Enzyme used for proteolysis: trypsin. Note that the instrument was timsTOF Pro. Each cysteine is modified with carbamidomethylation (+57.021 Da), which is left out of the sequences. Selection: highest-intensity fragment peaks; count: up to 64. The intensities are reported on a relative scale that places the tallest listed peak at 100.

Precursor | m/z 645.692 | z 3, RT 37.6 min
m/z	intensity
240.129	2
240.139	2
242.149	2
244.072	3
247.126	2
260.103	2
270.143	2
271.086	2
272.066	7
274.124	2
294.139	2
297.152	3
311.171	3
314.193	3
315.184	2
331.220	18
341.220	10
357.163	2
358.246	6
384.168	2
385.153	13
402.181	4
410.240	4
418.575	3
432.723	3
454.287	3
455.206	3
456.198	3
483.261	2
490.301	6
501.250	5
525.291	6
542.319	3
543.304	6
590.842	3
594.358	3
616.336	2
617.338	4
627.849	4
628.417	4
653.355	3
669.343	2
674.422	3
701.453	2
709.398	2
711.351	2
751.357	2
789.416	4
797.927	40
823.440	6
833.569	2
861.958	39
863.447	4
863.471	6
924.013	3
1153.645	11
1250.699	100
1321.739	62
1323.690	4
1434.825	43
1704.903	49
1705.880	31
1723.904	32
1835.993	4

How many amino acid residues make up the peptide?
Length: 18 residues.

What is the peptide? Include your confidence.
VIQCLAPAAGLLANPDRR
Match confidence: 99%

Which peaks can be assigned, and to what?
* 242.149 = IQ internal
* 274.124 = CL internal
* 311.171 = APAA internal
* 314.193 = y2-NH3
* 331.220 = y2
* 341.220 = b3
* 402.181 = IQC internal
* 410.240 = PAAGL internal
* 501.250 = b4
* 525.291 = y4-H2O
* 543.304 = y4
* 617.338 = y12-NH3(2+)
* 709.398 = y14-NH3(2+)
* 711.351 = y6-NH3
* 789.416 = y15-NH3(2+)
* 797.927 = y15(2+)
* 861.958 = y16(2+)
* 1153.645 = y11
* 1250.699 = y12
* 1321.739 = y13
* 1434.825 = y14
* 1704.903 = y16-H2O
* 1705.880 = y16-NH3
* 1835.993 = y17

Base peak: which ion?
The ion observed at m/z 1250.699 is y12. It represents the last 12 residues (PAAGLLANPDRR), charge 1+.

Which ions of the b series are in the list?
b3 and b4.